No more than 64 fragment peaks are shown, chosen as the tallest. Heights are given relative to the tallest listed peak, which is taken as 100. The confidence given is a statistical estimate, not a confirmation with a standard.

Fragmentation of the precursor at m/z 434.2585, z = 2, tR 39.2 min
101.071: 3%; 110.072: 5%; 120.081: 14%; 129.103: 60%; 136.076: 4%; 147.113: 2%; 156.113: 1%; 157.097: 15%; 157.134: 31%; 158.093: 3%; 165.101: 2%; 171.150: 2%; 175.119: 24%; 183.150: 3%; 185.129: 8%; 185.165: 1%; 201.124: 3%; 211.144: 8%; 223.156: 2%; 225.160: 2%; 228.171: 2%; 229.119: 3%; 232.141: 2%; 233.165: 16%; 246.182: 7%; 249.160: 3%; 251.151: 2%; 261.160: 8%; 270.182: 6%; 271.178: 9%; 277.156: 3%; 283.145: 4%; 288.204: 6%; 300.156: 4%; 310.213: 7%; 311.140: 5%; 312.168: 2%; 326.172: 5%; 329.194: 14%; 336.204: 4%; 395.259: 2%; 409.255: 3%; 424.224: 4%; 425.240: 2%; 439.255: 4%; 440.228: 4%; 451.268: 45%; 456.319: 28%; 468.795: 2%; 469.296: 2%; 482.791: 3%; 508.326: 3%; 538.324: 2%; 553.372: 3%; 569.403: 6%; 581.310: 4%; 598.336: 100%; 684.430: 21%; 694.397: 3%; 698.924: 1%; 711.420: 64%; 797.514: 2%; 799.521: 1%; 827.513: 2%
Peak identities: 120.081 -> immonium F; 129.103 -> a2; 136.076 -> immonium Y; 157.097 -> b2; 158.093 -> y1-NH3; 175.119 -> y1; 233.165 -> internal-IF-CO; 249.160 -> internal-YL-CO; 261.160 -> internal-IF; 270.182 -> b3; 271.178 -> y2-NH3; 277.156 -> internal-YL; 283.145 -> internal-FY-CO; 288.204 -> y2; 311.140 -> internal-FY; 424.224 -> internal-IFY; 451.268 -> y3; 581.310 -> y4-NH3; 598.336 -> y4; 694.397 -> y5-NH3; 711.420 -> y5
Shortlist:
- GVIFYLR (high, 99%)
PTMs: none
Molecular formula: C43H66N10O9
Calculated monoisotopic mass: 866.5014 Da
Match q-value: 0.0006
Source protein: Apoptosis-inducing factor 1, mitochondrial (AIFM1, O95831)
Residues: 563-569
Taxon: Homo sapiens
Precursor neutral mass: 866.502 Da

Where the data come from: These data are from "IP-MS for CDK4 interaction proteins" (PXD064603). The origin of the sample is Homo sapiens. Recorded for this sample: strain: HEK-293T; material: cells; genotype: Flag-CDK4 overexpression; treatment: anti-Flag immunoprecipitation; time: 48 h after transfection; extract: Flag M2-agarose pull-down, SDS-PAGE. The enzyme used for digestion was trypsin. The mass spectrometer used was Orbitrap Fusion Lumos, with HCD as the fragmentation method.